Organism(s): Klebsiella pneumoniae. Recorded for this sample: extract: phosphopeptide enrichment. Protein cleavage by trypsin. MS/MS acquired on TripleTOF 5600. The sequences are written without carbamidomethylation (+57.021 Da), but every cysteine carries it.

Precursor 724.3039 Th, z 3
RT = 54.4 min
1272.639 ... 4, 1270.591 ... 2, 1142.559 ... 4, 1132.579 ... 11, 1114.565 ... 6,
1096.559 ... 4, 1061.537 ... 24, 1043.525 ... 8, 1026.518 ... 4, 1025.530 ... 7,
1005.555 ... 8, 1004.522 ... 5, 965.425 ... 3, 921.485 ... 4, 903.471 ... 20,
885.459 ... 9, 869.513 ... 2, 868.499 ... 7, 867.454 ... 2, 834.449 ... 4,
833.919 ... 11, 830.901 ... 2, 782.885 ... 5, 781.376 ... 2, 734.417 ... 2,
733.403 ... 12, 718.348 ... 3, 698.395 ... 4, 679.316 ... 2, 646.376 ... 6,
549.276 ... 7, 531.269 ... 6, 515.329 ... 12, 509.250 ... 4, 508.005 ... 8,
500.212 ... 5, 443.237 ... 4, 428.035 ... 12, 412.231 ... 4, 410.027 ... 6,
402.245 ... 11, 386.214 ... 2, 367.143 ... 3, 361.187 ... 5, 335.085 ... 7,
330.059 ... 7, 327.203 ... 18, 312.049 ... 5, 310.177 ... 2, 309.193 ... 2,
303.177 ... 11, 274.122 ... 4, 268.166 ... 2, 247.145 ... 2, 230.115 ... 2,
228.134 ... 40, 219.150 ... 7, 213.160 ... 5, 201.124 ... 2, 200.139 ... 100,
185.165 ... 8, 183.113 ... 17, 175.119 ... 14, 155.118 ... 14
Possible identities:
1. NIVLCCAAGMS(ph)T(ph)SMLVQR (high)
Monoisotopic mass: 2169.8846 Da | Explained intensity: 45% | Bonds covered: 8 of 17 | Measured neutral mass: 2169.890 Da
Marked peaks:
| m/z | ion |
|---|---|
| 175.119 | y(1) |
| 303.177 | y(2) |
| 402.245 | y(3) |
| 515.329 | y(4) |
| 646.376 | y(5) |
| 733.403 | y(6) |
| 228.134 | b(2) |
| 327.203 | b(3) |
| 309.193 | b(3)-H2O |
| 310.177 | b(3)-NH3 |
| 200.139 | a(2) |
| 185.165 | internal-IV-CO |
| 213.160 | internal-IV |
| 274.122 | internal-LC |